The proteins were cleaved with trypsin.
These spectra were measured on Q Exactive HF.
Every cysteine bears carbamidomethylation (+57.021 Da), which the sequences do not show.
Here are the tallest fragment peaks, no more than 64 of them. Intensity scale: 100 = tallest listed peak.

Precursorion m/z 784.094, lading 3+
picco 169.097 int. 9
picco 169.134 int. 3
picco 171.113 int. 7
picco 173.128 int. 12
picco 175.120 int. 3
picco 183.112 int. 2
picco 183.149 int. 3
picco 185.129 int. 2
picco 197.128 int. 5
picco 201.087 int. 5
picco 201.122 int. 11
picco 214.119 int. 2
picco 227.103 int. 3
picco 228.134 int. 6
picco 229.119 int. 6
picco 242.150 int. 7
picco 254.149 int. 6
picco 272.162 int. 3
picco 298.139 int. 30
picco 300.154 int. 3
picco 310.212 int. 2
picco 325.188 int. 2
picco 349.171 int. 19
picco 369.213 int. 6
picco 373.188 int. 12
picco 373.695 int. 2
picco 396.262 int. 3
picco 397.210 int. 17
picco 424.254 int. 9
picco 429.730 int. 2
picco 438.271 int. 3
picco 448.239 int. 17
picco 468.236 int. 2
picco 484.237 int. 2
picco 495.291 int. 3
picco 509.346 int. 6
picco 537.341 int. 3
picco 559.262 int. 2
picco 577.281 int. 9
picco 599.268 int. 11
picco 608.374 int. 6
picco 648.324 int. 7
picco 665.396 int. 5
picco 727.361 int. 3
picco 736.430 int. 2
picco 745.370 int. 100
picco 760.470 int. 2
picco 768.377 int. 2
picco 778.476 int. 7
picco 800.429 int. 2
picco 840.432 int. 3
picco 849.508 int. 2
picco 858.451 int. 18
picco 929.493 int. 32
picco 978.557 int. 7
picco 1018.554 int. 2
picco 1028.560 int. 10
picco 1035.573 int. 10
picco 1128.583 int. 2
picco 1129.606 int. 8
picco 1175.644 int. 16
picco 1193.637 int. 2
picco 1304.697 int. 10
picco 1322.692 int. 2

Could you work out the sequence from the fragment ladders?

The precursor at m/z 784.094, charge 3+, has a neutral mass of 2349.260 Da.

Beginning at water plus a proton (19.018), read the y ions from the C-terminus:
y? 349.171: +330.153 = a gap of unknown composition
y? 448.239: +99.068 = V
y? 577.281: +129.042 = E
y? 648.324: +71.043 = A
y? 745.370: +97.046 = P
y? 858.451: +113.081 = L/I
y? 929.493: +71.042 = A
y? 1028.560: +99.067 = V
y? 1129.606: +101.046 = T
The last y ion falls 1220.66 short of MH+, which corresponds to a gap of unknown composition

b series, N-terminal residue first, counted from a proton (1.007):
b2 171.113: +170.106 = tentatively A + V, or G + L/I, order unknown
b3 228.134: +57.021 = G
b4 325.188: +97.054 = P
b5 424.254: +99.066 = V
b6 537.341: +113.087 = L/I
b7 665.396: +128.055 = Q
b8 778.476: +113.080 = L/I
b9 849.508: +71.032 = A
b10 978.557: +129.049 = E
b11 1035.573: +57.016 = G
b13 1322.692: +287.119 = tentatively T + W, order unknown

The complement of y 1129.606 lies 186.10 from b 1035.573: W

Putting the steps together: [gap 170.106]GPVLQLAEGWTVALPAEV[gap 330.153]. This is not a full sequence. L is written for L/I.

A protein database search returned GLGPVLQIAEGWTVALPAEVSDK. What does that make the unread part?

170.106 Da is GL, whose residues add up to 170.106.
330.153 Da is SDK, whose residues add up to 330.154.
The whole peptide comes to 2349.258 Da, against 2349.260 measured.

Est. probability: 99%
Fragment annotation: y3+ = 349.171, y4+ = 448.239, y5+ = 577.281, y6+ = 648.324, y7+ = 745.370, y7++ = 373.188, y8+ = 858.451, y8++ = 429.730, y9+ = 929.493, y10+ = 1028.560, y11+ = 1129.606, b2+ = 171.113, b3+ = 228.134, b4+ = 325.188, b5+ = 424.254, b6+ = 537.341, b7+ = 665.396, b8+ = 778.476, b9+ = 849.508, b10+ = 978.557, b11+ = 1035.573, b13+ = 1322.692, y5-H2O+ = 559.262, y7-H2O+ = 727.361, y8-H2O+ = 840.432, b8-H2O+ = 760.470, b11-NH3+ = 1018.554, b13-H2O+ = 1304.697, a5+ = 396.262, a6+ = 509.346, int PA = 169.097, int PV-CO = 169.134, int TV-CO = 173.128, int TV-H2O = 183.112, int IA = 185.129, int PV = 197.128, int AE = 201.087, int TV = 201.122, int EV = 229.119, int LQ = 242.150, int GPV = 254.149, int TVA = 272.162, int PAE = 298.139, int AEV = 300.154, int PVL = 310.212, int PAEV = 397.210, int PVLQ = 438.271, int PAEVS = 484.237, int PAEVSD = 599.268